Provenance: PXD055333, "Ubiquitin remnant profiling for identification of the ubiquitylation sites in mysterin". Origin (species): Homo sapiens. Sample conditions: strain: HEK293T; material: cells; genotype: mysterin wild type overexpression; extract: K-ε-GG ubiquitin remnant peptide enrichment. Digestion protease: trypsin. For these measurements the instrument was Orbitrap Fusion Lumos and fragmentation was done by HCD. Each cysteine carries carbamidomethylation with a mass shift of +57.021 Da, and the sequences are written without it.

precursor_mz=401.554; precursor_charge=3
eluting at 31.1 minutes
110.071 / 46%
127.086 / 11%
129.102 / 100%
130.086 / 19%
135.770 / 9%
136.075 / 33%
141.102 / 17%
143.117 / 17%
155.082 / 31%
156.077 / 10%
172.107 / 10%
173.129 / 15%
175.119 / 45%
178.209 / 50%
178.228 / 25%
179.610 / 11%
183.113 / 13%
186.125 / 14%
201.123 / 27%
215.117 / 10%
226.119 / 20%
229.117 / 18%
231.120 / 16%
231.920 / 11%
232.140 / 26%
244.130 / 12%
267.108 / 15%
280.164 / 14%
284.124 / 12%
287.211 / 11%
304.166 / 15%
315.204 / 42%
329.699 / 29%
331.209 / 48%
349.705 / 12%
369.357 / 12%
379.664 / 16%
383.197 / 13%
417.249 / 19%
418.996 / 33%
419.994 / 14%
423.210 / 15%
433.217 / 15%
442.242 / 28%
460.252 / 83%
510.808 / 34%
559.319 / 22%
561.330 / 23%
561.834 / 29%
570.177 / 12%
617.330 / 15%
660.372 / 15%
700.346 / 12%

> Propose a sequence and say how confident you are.
DKGK(gg)TVEVGR (probable, 85%); DK(gg)GKTVEVGR (outside chance, 10%)

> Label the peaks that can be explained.
175.12 y1 | 215.12 y2-NH3 | 226.12 b2-H2O | 232.14 y2 | 244.13 b2 | 280.16 y5²⁺ | 284.12 b3-NH3 | 331.21 y3 | 442.24 y4-H2O | 460.25 y4 | 559.32 y5 | 660.37 y6

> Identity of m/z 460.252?
The annotation at m/z 460.252 is y4, which stands for the last 4 residues (EVGR), charge 1+.

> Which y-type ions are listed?
y1, y2, y3, y4, y5 and y6.